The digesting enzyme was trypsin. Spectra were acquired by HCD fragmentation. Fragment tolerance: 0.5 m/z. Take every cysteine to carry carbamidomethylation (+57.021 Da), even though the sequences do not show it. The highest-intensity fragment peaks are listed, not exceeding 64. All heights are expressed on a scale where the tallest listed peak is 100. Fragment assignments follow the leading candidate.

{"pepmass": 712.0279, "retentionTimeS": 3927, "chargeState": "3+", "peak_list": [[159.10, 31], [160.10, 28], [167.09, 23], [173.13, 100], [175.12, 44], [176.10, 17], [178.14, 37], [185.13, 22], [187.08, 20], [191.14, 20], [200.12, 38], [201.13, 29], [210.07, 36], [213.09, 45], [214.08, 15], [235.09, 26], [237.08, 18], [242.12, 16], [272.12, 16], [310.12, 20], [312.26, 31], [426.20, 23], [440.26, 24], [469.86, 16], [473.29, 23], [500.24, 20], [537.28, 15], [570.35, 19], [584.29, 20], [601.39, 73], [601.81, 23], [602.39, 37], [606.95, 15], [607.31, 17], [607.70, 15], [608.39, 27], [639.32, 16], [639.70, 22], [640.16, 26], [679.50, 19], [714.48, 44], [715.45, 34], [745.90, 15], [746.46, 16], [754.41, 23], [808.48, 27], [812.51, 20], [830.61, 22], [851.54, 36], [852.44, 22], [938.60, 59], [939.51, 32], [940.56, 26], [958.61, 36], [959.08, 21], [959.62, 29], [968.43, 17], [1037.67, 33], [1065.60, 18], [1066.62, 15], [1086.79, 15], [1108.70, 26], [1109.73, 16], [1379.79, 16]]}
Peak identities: {"175.12": "y1 +R", "272.12": "y2 +P", "473.29": "y5 +SGG", "601.39": "y6 +Q", "714.48": "y7 +I", "851.54": "y8 +H", "938.60": "y9 +S", "469.86": "y9^2", "1037.67": "y10 +V", "1108.70": "y11 +A", "1379.79": "y14 +AAE", "754.41": "y15^2 +Q", "607.31": "y18^3 +PDV", "958.61": "y19^2 +P", "639.70": "y19^3", "312.26": "y3-NH3", "808.48": "b8-H2O", "191.14": "a2", "852.44": "y8+i", "939.51": "y9+i", "1109.73": "y11+i"}
Candidates, best first:
1. FAPPDVQAAEAVSHIQSGGPR: 0.99
Monoisotopic mass: 2133.0603 Da
Mass error: +0.7 ppm
Backbone bonds with an ion: 13 of 20
Measured neutral mass: 2133.062 Da